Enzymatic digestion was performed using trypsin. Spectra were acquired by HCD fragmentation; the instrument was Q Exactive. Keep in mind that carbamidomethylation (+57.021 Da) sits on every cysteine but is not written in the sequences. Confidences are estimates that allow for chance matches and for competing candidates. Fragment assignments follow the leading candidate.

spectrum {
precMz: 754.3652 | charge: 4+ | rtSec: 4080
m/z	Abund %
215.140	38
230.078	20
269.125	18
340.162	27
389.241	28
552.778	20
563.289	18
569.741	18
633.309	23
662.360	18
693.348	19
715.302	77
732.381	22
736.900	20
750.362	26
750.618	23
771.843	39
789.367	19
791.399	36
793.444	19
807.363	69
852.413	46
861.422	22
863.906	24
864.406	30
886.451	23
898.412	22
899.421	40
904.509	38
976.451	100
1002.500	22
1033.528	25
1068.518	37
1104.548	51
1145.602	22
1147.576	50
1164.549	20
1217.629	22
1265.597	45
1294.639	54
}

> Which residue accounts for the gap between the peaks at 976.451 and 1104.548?
Difference 128.097, in line with lysine (K) (residue mass 128.095).

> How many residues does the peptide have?
25 residues.

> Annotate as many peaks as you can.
{"389.241": "y3 +LEK", "633.309": "y5 +ED", "732.381": "y6 +V", "861.422": "y7 +E", "976.451": "y8 +D", "1104.548": "y9 +K", "552.778": "y9++", "1217.629": "y10 +I", "736.900": "y13++ +ALA", "793.444": "y14++ +I", "886.451": "y22+++", "230.078": "b2 +ND", "569.741": "b9++", "715.302": "b11++ +YQ", "771.843": "b12++ +I", "807.363": "b13++ +A", "863.906": "b14++ +L", "899.421": "b15++ +A", "1068.518": "b18-H2O++", "864.406": "b14++ iso1"}

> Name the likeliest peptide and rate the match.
{"NDQPRHETCYQIALAIKDEVEDLEK": "99%"}

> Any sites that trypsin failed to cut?
The missed-cleavage count is 2, with no cut after R5 and K17.